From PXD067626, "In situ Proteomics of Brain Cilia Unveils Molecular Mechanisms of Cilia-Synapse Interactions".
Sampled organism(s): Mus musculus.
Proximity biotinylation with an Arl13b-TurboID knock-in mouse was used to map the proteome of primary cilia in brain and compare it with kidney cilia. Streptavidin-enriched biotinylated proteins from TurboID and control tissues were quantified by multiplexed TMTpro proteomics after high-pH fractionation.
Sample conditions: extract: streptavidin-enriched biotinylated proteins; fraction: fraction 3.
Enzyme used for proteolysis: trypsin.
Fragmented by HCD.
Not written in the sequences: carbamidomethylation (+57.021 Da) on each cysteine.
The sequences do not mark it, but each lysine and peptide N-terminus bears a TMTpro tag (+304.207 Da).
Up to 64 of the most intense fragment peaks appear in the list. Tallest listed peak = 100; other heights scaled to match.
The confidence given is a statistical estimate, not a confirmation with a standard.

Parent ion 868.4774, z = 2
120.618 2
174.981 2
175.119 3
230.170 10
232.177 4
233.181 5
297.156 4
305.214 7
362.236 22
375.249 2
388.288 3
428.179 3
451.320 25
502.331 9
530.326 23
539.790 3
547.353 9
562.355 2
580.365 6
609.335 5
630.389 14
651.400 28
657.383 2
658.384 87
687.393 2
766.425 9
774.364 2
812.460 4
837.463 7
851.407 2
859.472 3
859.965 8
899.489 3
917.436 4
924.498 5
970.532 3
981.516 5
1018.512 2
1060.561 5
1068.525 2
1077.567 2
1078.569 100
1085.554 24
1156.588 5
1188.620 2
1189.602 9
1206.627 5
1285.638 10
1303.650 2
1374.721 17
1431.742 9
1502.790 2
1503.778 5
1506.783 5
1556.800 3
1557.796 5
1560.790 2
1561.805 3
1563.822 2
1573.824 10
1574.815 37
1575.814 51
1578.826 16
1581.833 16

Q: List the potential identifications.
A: {"GPAQPGSADAEK": 0.99}

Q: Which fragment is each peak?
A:
y1 451.320
y2 580.365
y3 651.400
y4 766.425
y5 837.463
y6 924.498
y7 981.516
y8 1078.569
y8^2 539.790
y9 1206.627
y11 1374.721
b1 362.236
b3 530.326
b4 658.384
b6 812.460
b7 899.489
b8 970.532
b9 1085.554
b10 1156.588
b11 1285.638
y2-H2O 562.355
y8-H2O 1060.561
y9-H2O 1188.620
y9-NH3 1189.602
b9-NH3 1068.525
a3 502.331
a4 630.389
parent-H2O^2 859.472
parent-NH3^2 859.965
internal PAQ 297.156
internal PGSAD 428.179
whole tag 305.214

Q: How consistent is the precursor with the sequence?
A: The computed m/z is 868.4772; the error is therefore +0.3 ppm.

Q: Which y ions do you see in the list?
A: y1, y2, y3, y4, y5, y6, y7, y8, y9 and y11.

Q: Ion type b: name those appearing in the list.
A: b1, b3, b4, b6, b7, b8, b9, b10 and b11.